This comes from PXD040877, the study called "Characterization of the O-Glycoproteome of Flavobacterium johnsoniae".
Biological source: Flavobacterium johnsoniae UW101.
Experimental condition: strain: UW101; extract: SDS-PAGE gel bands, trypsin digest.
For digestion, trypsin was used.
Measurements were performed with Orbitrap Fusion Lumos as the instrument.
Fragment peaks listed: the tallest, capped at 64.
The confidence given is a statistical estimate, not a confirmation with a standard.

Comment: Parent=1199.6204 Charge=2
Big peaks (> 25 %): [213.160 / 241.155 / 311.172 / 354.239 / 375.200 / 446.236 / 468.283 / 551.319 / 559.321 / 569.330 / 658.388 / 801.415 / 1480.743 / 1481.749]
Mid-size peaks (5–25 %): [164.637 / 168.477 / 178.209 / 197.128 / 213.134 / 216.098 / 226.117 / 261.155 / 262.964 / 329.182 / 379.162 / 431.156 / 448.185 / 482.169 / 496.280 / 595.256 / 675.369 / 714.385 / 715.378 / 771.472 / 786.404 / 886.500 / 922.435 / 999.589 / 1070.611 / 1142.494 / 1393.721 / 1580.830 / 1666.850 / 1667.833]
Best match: [Delta:H(2)C(2)]-TIINTYSVSC[Carbamidomethyl]YALDIVLANNK
ID confidence: 0.85
Not ruled out: something else (0.15)
Theoretical neutral mass: 2397.2250 Da | Precursor error: +0.5 ppm | Explained intensity: 80% | Bond coverage: 15 of 20 | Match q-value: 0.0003 | Source protein: Hypothetical lipoprotein (Fjoh_1393, A5FK44) | Order not shown by the fragments: T1-I2, S7-V8, C10-A12, N20-K21
Assignments:
mz,ion
213.16,a2
216.10,int NT
241.16,b2
261.16,y2
311.17,int INT-H2O
329.18,int INT
354.24,b3
375.20,y3
379.16,int NTY
446.24,y4
468.28,b4
482.17,int SC[Carbamidomethyl]YA
551.32,b5-H2O
559.32,y5
569.33,b5
658.39,y6
714.39,b6-H2O
771.47,y7
801.42,b7-H2O
886.50,y8
999.59,y9
1393.72,y12
1480.74,y13
1481.75,y13 13C
1666.85,y15